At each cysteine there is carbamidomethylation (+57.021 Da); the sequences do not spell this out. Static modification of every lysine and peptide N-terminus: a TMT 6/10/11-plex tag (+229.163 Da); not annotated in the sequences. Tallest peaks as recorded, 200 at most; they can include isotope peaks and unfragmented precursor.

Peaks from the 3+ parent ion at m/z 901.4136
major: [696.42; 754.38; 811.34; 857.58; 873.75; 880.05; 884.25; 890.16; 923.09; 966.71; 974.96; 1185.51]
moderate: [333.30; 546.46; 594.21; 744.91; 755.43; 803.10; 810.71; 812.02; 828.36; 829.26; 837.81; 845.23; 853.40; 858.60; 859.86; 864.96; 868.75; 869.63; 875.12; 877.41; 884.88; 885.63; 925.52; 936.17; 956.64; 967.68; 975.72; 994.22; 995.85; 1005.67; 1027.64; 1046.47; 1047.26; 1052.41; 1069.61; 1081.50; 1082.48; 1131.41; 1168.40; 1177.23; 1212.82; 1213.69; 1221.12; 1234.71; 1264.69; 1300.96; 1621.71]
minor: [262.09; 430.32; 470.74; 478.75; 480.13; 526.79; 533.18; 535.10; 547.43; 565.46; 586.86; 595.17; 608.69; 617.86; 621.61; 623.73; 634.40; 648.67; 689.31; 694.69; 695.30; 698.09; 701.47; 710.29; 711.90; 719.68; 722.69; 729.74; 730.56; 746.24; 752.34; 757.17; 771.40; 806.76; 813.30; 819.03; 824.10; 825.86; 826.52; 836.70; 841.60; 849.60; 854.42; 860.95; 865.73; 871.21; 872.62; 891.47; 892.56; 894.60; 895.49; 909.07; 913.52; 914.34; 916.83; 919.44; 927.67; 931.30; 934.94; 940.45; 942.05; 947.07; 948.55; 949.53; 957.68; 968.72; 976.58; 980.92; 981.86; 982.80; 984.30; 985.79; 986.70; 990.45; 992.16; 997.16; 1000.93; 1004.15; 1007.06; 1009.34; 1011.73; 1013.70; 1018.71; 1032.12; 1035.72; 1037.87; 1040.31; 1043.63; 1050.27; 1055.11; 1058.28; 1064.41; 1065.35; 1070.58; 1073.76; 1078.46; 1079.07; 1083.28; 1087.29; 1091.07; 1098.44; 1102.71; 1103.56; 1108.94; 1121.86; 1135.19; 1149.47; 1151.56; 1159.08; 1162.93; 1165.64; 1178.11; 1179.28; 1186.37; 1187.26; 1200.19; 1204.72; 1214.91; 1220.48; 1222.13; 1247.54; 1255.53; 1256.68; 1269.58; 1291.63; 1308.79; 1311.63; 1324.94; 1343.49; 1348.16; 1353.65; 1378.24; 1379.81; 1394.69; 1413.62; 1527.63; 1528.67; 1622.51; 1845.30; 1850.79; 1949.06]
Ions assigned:
  1185.51 b(17)++
  873.75 y(14)++
  974.96 b(14)++
  754.38 y(6)
  811.34 b(11)++
  1264.69 b(19)++
  1081.50 y(9)
  1221.12 b(18)++
  853.40 y(7)
  594.21 y(5)
  925.52 b(13)++
  956.64 b(6)
  1069.61 y(17)++ or b(7)-H2O
  333.30 y(3)
  995.85 y(16)++
  1234.71 b(8)
  1621.71 b(11)
  755.43 y(6) isotope
  1082.48 y(9) isotope
  868.75 b(12)++
  864.96 y(14)-H2O++
  1394.69 b(9)
  957.68 b(6) isotope
  1308.79 y(11)
  1949.06 b(14)
  854.42 y(7) isotope
  480.13 y(4)
  262.09 y(2)
  595.17 y(5) isotope
  565.46 b(3)
Proposed sequence: FSTM[+15.9949]PFMFCNINNVCNFASR
Reliability: 0.70
Competing matches: FSTMPFM[+15.9949]FCNINNVCNFASR, probability 0.30
Same sequence; the site is what is uncertain.
Taxon: Homo sapiens

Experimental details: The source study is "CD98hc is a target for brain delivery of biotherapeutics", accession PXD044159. The analysed material came from Homo sapiens. The protease used was trypsin. Spectra were acquired by CID fragmentation; the instrument was Orbitrap Fusion. Fragment m/z values are accurate only to about 0.5.